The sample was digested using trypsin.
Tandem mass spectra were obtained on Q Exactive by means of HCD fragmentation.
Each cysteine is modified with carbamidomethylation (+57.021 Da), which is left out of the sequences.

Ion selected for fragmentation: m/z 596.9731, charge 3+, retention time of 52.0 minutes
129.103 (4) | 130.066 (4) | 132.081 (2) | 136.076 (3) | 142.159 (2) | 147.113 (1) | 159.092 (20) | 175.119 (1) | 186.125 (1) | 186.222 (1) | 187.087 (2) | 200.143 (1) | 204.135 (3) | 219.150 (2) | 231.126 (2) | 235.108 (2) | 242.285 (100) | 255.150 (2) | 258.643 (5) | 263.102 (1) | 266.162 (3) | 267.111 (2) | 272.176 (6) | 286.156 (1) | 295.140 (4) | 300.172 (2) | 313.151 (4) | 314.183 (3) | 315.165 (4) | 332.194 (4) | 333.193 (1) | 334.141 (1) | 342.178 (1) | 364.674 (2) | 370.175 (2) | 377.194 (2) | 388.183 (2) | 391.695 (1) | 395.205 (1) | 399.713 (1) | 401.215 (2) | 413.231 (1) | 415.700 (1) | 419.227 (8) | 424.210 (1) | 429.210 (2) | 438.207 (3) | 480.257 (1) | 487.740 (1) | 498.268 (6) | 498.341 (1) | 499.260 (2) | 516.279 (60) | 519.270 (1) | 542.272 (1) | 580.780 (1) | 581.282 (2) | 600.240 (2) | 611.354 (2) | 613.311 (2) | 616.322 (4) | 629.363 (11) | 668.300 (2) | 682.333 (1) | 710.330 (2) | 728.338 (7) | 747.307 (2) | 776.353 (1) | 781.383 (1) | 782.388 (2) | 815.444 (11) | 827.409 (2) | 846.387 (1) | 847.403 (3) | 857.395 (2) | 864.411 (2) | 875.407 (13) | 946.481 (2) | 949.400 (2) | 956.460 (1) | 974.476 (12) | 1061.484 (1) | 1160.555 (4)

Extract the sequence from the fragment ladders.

The precursor has m/z 596.9731 and charge 3+, which gives a neutral mass of 1787.897 Da.

y ladder (C-terminus first), start = water + proton (19.018):
y1 147.113: +128.095 = K
y2 204.135: +57.022 = G
y3 332.194: +128.059 = Q
y4 419.227: +87.033 = S
y5 516.279: +97.052 = P
y6 629.363: +113.084 = L/I
y7 815.444: +186.081 = W
Step from the final y ion to the whole peptide (MH+): 973.46 = a stretch of undetermined residues

b fragments, read from the N-terminus, starting with one proton (1.007):
b2 266.162: +265.155 = a gap that fits H + K (order open)
b3 395.205: +129.043 = E
b4 542.272: +147.067 = F
b5 613.311: +71.039 = A
b6 728.338: +115.027 = D
b7 875.407: +147.069 = F
b8 974.476: +99.069 = V
b9 1160.555: +186.079 = W

That gives [gap 265.155]EFADFVWLPSQGK; these steps do not settle the rest. Leu and Ile weigh the same, so both are written L.

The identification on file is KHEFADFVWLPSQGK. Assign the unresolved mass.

265.155 Da is KH, whose residues add up to 265.154.
Calculated mass 1787.900 Da; observed 1787.897 Da.

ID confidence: 0.99
Peak identities: 129.10 y1-H2O | 147.11 y1 | 159.09 imm. W | 186.13 y2-H2O | 204.14 y2 | 235.11 int. DF-CO | 258.64 y5 2+ | 263.10 int. DF | 266.16 b2 | 267.11 int. HE | 272.18 int. WL-CO | 286.16 int. VW | 295.14 int. PSQ-H2O | 300.17 int. WL | 313.15 int. PSQ | 314.18 y3-H2O | 315.17 y3-NH3 | 332.19 y3 | 334.14 int. FAD | 364.67 b6 2+ | 370.18 int. PSQG | 377.19 b3-H2O | 395.21 b3 | 399.71 y7-NH3 2+ | 401.22 y4-H2O | 419.23 y4 | 438.21 b7 2+ | 487.74 b8 2+ | 498.27 y5-H2O | 516.28 y5 | 542.27 b4 | 580.78 b9 2+ | 581.28 b9 2+ 13C | 611.35 y6-H2O | 613.31 b5 | 629.36 y6 | 710.33 b6-H2O | 728.34 b6 | 815.44 y7 | 857.40 b7-H2O | 875.41 b7 | 946.48 a8 | 956.46 b8-H2O | 974.48 b8 | 1160.56 b9